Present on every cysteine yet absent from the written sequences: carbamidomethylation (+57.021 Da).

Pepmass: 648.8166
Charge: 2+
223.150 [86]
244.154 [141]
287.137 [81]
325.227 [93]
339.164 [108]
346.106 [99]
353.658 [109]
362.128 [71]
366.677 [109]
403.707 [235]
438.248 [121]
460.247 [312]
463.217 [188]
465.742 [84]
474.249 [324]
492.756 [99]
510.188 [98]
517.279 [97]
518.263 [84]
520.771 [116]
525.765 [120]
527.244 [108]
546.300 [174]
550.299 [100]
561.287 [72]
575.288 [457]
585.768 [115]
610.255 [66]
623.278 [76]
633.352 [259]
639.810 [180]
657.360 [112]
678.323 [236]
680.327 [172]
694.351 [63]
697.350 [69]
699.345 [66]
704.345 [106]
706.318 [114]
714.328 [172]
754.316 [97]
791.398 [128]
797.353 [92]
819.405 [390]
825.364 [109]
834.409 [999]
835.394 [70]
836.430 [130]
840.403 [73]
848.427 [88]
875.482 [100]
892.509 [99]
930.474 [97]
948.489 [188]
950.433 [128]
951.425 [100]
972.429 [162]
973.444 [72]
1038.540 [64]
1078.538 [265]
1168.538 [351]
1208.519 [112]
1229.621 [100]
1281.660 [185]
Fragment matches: 463.22 is y4; 714.33 is y7 +GGH; 1168.54 is y11; 325.23 is b3 +KPV; 697.35 is b7; 834.41 is b8 +H; 474.25 is b9 2+ +L; 1078.54 is b10 +M; 575.29 is b11 2+ +A; 825.36 is y8-H2O; 527.24 is y10-H2O 2+; 680.33 is b7-NH3; 930.47 is b9-NH3; 465.74 is b9-NH3 2+; 639.81 is parent-H2O 2+
Suggested sequence: KPVEEGGHLMAE 0.99
Modified residues: none
Theoretical neutral mass: 1295.6180 Da
Precursor mass error: +0.5 ppm
Backbone bonds with an ion: 8 of 11
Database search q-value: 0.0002
Residues the ladder does not order: P2-V3

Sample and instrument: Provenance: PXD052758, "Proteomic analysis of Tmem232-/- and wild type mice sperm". The sample material stems from Mus musculus. The sample: material: sperm from caudal epididymis; time: 8 weeks old; multiplexed genotypes: Tmem232 knockout and wild type. Digestion: trypsin. The instrument in this experiment was timsTOF Pro. The software merged each recognised isotope cluster into one peak at charge 1.